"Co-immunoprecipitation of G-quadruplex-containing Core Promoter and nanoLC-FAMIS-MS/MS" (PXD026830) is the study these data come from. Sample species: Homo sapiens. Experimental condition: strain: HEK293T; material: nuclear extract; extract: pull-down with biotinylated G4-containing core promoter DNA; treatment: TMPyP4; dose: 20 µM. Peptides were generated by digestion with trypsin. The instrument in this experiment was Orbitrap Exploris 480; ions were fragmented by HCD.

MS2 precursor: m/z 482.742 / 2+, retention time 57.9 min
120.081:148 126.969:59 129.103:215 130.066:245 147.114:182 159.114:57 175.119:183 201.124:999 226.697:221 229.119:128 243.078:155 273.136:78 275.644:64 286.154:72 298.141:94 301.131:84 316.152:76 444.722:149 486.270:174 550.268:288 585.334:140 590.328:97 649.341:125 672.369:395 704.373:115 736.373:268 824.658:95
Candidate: DLSVLM[Oxidation]DR
Estimated probability: 98%
Alternative assignments: none in contention
Modifications: oxidation on M6; Elemental formula: C39H69N11O15S; Calculated mass: 963.4695 Da; Bond coverage: 4 of 7; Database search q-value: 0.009; Taxon: Homo sapiens; Observed mass: 963.469 Da; Residues the ladder does not order: D1-L2, L5-D7
Explained peaks: 175.119 (y(1)), 201.124 (a(2)), 229.119 (b(2)), 298.141 (b(3)-H2O), 316.152 (b(3)), 486.270 (y(4)-CH4SO), 550.268 (y(4)), 585.334 (y(5)-CH4SO), 649.341 (y(5)), 672.369 (y(6)-CH4SO), 736.373 (y(6))